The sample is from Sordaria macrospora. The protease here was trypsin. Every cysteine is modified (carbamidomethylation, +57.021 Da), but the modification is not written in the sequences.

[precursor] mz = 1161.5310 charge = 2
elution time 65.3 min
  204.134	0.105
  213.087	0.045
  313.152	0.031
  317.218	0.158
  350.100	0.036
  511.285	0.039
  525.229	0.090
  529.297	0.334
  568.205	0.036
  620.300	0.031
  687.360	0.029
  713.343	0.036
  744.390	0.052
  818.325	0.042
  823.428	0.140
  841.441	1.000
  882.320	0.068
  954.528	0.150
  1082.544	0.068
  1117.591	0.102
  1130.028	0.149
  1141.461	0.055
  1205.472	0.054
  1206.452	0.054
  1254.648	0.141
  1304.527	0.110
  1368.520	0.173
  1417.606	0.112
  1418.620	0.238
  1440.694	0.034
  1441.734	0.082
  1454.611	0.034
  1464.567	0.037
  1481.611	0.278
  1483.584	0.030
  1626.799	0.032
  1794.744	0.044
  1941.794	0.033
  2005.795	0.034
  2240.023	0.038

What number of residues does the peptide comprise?
Length: 21 residues.

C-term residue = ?
K, that is, lysine.

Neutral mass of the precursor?
2321.047 Da, from (m/z − 1.00728) × 2.

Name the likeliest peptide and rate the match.
SDM[+15.9949]FAENAWHYIPGGTPDLGK, probability 99%

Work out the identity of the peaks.
841.44: y9; 529.30: y5; 1481.61: b12; 1368.52: b11; 317.22: y3; 954.53: y10; 1254.65: y12; 823.43: y9-H2O; 1417.61: b12-CH4SO; 1304.53: b11-CH4SO; 204.13: y2; 1117.59: y11; 525.23: int(PGGTPD); 882.32: b8; 1141.46: b10-CH4SO; 1205.47: b10; 744.39: y8; 213.09: int(PD); 818.33: b8-CH4SO; 511.29: y5-H2O; 1464.57: b12-NH3; 568.21: b5; 350.10: b3; 313.15: int(PGGT); 687.36: y7

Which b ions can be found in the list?
b3, b5, b8, b10, b11 and b12.

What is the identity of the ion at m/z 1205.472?
m/z 1205.472 is due to b10, that is, the first 10 residues (SDMFAENAWH), charge 1+.

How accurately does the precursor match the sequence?
Error +2.2 ppm vs. calculated m/z 1161.5284.

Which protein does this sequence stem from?
Putative tetrahydroxynaphthalene reductase (teh, A7DWM4), residues 198 to 218 (other genes whose proteins hold it: 1).